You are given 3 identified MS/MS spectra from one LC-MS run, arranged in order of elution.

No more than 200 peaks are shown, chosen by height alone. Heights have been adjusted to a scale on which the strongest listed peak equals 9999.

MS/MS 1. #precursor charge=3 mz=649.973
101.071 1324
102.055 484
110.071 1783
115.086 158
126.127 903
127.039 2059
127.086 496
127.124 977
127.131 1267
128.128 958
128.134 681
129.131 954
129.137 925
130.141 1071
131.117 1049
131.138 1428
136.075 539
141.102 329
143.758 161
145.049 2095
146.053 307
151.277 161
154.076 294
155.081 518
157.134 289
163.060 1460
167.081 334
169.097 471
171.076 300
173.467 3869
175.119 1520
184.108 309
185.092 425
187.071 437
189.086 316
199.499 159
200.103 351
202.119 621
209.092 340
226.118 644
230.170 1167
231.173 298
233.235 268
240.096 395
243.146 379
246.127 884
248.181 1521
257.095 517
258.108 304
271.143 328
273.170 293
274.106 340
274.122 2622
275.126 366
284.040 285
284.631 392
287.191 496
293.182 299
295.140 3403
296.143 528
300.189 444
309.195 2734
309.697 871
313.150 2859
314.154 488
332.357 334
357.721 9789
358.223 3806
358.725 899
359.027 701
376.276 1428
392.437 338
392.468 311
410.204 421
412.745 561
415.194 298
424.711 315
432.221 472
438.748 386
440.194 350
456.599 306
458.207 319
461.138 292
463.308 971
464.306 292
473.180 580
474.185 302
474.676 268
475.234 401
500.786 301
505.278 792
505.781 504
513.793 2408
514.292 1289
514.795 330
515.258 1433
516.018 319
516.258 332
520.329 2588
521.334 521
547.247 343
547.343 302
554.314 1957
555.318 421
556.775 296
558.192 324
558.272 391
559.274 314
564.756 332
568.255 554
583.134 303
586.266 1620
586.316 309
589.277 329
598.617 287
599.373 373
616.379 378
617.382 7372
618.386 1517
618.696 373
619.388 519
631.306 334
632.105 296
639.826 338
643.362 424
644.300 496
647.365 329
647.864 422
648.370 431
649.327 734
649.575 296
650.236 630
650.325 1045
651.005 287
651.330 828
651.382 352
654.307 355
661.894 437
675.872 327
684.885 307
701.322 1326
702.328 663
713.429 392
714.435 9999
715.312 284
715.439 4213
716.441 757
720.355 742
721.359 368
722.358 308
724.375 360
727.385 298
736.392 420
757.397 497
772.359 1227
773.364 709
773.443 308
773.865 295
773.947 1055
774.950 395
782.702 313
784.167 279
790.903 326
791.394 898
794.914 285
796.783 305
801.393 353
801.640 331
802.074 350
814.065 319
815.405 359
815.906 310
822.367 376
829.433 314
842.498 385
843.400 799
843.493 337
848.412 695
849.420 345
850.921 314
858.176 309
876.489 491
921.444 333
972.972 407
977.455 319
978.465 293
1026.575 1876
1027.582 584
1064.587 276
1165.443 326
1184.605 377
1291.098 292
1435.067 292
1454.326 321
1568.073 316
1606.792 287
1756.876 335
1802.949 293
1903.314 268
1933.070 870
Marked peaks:
175.119,y1
131.138,reporter
701.322,y6
101.071,imm. Q
127.131,reporter
772.359,y7
230.170,whole tag
130.141,reporter
127.124,reporter
128.128,reporter
129.131,reporter
129.137,reporter
126.127,reporter
791.394,b6
843.400,y8
720.355,b5
773.364,y7+i
848.412,b7
128.134,reporter
702.328,y6+i
644.300,y5
102.055,imm. E
432.221,y3
721.359,b5+i
849.420,b7+i
547.247,y4
631.306,b4-H2O
977.455,b8
722.358,b5+2i
415.194,y3-NH3
231.173,whole tag+i
978.465,b8+i
First choice: [+229.1629]-QM[+15.9949]GSAAGEQAAGPDQER
Reliability: very likely
Modifications: a TMT 6/10/11-plex tag on the N-terminus and oxidation on M2 | Intensity explained: 15% | Cleavages seen: 11 of 16 | Neutral mass: 1946.897 Da

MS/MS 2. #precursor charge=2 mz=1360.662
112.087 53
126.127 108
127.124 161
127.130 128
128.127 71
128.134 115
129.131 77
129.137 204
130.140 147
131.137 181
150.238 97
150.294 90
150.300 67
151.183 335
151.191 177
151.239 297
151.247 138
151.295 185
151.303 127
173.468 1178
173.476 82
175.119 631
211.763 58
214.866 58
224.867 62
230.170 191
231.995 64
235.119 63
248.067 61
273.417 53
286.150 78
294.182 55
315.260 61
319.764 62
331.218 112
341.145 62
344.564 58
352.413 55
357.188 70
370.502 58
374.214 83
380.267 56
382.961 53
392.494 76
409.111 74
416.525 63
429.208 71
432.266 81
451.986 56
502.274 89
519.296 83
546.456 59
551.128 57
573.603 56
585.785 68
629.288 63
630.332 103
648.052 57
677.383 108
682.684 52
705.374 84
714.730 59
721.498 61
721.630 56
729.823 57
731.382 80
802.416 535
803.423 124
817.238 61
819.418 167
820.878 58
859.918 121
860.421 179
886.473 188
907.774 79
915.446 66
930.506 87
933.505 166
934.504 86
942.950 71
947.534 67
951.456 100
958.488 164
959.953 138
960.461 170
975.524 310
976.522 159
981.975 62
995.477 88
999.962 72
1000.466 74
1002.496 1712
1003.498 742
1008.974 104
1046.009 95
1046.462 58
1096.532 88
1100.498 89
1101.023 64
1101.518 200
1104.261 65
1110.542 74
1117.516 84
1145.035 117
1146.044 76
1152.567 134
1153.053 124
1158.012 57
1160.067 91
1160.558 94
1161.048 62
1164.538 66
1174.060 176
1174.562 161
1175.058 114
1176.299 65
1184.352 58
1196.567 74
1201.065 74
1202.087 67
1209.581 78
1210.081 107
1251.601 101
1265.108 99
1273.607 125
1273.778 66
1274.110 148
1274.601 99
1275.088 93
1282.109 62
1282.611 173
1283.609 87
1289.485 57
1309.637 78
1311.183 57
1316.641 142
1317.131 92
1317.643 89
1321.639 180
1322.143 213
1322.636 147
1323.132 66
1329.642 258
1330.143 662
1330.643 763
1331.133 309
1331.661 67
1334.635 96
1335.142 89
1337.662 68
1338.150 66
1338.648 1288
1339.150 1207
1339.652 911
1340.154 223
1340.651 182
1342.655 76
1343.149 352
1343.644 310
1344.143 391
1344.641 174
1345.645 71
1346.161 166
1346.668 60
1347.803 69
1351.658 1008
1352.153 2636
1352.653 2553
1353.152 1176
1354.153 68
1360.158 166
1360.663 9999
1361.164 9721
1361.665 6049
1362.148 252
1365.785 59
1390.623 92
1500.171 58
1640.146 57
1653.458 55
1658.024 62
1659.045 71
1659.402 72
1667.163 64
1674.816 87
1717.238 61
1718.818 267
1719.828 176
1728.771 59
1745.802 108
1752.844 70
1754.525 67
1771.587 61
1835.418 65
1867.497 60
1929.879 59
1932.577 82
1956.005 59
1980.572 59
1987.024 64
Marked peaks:
1360.663,precursor²⁺
1361.164,precursor²⁺+i
1361.665,precursor²⁺+2i
1352.153,precursor-NH3²⁺
1352.653,precursor-NH3²⁺+i
1002.496,y9
1353.152,precursor-NH3²⁺+2i
1351.658,precursor-H2O²⁺
1003.498,y9+i
175.119,y1
802.416,y7
975.524,b6
1718.818,b14
129.137,reporter
1101.518,y20²⁺
230.170,whole tag
131.137,reporter
860.421,b14²⁺+i
1174.060,b20²⁺
1719.828,b14+i
960.461,b16²⁺+i
819.418,b5
958.488,b6-NH3
1174.562,b20²⁺+i
127.124,reporter
976.522,b6+i
1274.110,b22²⁺+i
130.140,reporter
959.953,b16²⁺
127.130,reporter
1273.607,b22²⁺
803.423,y7+i
859.918,b14²⁺
1145.035,y21²⁺
128.134,reporter
1175.058,b20²⁺+2i
331.218,b1
1745.802,y17
126.127,reporter
677.383,a4
1210.081,b21²⁺+i
630.332,y5
951.456,y18²⁺
1274.601,b22²⁺+2i
1046.009,b18²⁺
1100.498,y10-NH3
502.274,y4
995.477,b17²⁺
705.374,b4
1117.516,y10
519.296,b3
374.214,y3
432.266,b2
731.382,y6
1209.581,b21²⁺
286.150,y2-NH3
129.131,reporter
1201.065,b21-NH3²⁺
1000.466,y19-NH3²⁺+i
999.962,y19-NH3²⁺
942.950,y18-NH3²⁺
128.127,reporter
429.208,int. ATQQ
357.188,y3-NH3
1101.023,b19-H2O²⁺
1728.771,y17-NH3
112.087,imm. R-NH3
First choice: [+229.1629]-TTSWNRPTGTGQSDAEATQQAQR
Reliability: near certain
Modifications: a TMT 6/10/11-plex tag on the N-terminus | Intensity explained: 70% | Cleavages seen: 15 of 22 | Neutral mass: 2719.309 Da

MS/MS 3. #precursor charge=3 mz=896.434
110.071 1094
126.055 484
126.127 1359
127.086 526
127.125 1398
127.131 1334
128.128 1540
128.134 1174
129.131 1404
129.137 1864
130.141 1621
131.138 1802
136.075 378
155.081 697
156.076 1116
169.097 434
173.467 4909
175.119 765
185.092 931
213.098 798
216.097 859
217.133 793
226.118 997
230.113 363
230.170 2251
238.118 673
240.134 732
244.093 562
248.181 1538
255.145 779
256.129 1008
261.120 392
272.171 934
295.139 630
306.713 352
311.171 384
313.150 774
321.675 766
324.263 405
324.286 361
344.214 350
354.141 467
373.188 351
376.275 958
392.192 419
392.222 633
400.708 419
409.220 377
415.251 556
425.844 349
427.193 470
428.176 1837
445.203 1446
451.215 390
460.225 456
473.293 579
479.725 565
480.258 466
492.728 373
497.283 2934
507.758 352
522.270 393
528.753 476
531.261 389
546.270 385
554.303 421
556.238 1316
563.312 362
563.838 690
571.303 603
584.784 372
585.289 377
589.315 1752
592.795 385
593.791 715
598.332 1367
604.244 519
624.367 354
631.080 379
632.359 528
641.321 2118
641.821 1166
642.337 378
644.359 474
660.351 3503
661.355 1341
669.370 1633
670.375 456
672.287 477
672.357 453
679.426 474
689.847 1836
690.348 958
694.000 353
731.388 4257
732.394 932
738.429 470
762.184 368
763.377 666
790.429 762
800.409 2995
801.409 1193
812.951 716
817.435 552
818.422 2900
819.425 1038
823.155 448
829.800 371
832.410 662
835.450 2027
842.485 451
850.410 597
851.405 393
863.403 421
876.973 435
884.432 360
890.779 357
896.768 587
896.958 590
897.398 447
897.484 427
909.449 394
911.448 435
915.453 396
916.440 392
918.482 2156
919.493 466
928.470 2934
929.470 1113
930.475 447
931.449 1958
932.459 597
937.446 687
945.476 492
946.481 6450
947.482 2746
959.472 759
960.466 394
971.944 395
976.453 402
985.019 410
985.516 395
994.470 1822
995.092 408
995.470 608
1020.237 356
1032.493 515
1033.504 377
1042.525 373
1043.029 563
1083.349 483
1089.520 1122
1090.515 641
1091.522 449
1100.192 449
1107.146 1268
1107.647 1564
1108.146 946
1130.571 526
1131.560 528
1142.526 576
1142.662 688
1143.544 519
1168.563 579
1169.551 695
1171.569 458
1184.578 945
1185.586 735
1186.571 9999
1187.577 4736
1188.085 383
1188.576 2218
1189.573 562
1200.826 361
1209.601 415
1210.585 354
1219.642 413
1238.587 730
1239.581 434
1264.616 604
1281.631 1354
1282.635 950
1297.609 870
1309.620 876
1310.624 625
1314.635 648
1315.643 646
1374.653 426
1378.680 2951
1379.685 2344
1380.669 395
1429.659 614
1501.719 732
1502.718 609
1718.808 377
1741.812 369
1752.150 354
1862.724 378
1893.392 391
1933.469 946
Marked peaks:
1186.571,y11
946.481,b8
1187.577,y11+i
731.388,b6
660.351,b5
800.409,y7
497.283,y4
928.470,b8-H2O
818.422,b7
947.482,b8+i
230.170,whole tag
1188.576,y11+2i
918.482,a8
931.449,y8
129.137,reporter
428.176,int. PSQD
131.138,reporter
589.315,b4
669.370,y6
130.141,reporter
128.128,reporter
129.131,reporter
127.125,reporter
598.332,y5
126.127,reporter
661.355,b5+i
127.131,reporter
556.238,int. PSQDQ
801.409,y7+i
128.134,reporter
1089.520,y10
929.470,b8-H2O+i
819.425,b7+i
256.129,int. PGT
226.118,int. QP
272.171,y2
732.394,b6+i
185.092,int. PS
1297.609,y12-NH3
216.097,int. SQ
255.145,y2-NH3
313.150,int. SQP
175.119,y1
790.429,a7
1501.719,b13
593.791,y11²⁺
155.081,int. PG
1169.551,y11-NH3
238.118,int. PGT-H2O
1314.635,y12
1315.643,y12+i
1090.515,y10+i
295.139,int. SQP-H2O
1429.659,y13
1502.718,b13+i
571.303,b4-H2O
932.459,y8+i
1168.563,y11-H2O
1189.573,y11+3i
244.093,int. QD
415.251,b2
632.359,a5
127.086,int. PG-CO
1130.571,b10
1032.493,y9
480.258,y4-NH3
919.493,a8+i
670.375,y6+i
1091.522,y10+2i
930.475,b8-H2O+2i
392.192,y7-NH3²⁺
400.708,y7²⁺
642.337,b5-H2O
1033.504,y9+i
585.289,y11-H2O²⁺+i
584.784,y11-H2O²⁺
1741.812,y16
230.113,int. SAA
344.214,b1
First choice: [+229.1629]-NASSAASQPSQDQPGTMMATPQPR
Reliability: near certain
Modifications: a TMT 6/10/11-plex tag on the N-terminus | Intensity explained: 57% | Cleavages seen: 20 of 23 | Neutral mass: 2686.280 Da

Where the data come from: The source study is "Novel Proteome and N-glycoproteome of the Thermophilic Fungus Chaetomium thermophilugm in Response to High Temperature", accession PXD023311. Sample organism: Thermochaetoides thermophila. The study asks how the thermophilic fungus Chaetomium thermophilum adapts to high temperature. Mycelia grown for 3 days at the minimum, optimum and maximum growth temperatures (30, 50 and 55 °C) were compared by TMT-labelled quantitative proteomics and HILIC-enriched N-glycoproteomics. Digestion protease: trypsin. Data were collected with HCD fragmentation on Q Exactive Plus.